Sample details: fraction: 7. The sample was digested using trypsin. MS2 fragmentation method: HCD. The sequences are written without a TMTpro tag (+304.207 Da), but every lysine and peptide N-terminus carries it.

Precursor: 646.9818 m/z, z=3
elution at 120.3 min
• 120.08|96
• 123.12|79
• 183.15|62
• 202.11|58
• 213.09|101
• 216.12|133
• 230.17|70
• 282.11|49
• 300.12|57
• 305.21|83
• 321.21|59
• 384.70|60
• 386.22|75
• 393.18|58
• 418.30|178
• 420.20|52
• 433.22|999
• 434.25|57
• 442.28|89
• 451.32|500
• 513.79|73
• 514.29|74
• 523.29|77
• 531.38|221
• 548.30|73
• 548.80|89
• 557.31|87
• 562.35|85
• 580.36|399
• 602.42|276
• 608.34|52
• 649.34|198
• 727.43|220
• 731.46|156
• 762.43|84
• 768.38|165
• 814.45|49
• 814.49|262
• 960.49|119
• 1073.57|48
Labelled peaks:
- y(7), 768.38
- y(7)(2+), 384.70
- b(1), 434.25
- b(3), 649.34
- b(4), 762.43
- b(6)-98, 960.49
- b(7)-98, 1073.57
- tag ion, 305.21
Sequence: ETNLES[Phospho]LPLVDTHS
Estimated probability: 0.75